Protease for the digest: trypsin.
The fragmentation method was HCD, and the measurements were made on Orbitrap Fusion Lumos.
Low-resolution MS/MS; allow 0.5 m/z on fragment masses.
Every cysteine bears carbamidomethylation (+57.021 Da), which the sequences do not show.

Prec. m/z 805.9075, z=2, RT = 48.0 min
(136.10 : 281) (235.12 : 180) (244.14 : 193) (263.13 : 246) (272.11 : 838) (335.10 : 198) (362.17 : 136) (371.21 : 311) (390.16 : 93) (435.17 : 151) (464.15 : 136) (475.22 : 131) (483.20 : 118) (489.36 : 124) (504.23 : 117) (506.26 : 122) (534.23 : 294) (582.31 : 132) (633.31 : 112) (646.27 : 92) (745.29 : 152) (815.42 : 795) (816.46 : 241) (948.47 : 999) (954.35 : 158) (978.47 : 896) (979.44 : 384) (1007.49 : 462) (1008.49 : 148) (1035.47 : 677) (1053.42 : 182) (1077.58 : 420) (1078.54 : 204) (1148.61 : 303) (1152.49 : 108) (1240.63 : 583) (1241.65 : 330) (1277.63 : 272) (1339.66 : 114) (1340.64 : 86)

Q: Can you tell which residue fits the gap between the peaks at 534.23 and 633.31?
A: gap=99.08; residue=valine (V); residue mass=99.07

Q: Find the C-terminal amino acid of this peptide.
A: Residue: lysine (K).

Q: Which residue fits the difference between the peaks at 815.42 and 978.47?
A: With a residue mass of 163.06, tyrosine (Y) matches the gap of 163.05.

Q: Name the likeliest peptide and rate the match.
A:
1. DGVVYVYPNEAAVSK - very high, 99%

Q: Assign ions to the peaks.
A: [(136.10, "imm(Y)"), (244.14, "a3"), (272.11, "b3"), (371.21, "b4"), (475.22, "y5"), (506.26, "a5"), (534.23, "b5"), (633.31, "b6"), (815.42, "y8"), (816.46, "y8 isotope"), (978.47, "y9"), (979.44, "y9 isotope"), (1007.49, "b9"), (1008.49, "b9 isotope"), (1077.58, "y10"), (1078.54, "y10 isotope"), (1240.63, "y11"), (1241.65, "y11 isotope"), (1339.66, "y12"), (1340.64, "y12 isotope")]

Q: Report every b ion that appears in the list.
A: b3, b4, b5, b6 and b9.

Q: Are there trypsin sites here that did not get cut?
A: There are none.

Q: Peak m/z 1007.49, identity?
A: The annotation at m/z 1007.49 is b9, which stands for the first 9 residues (DGVVYVYPN), charge 1+.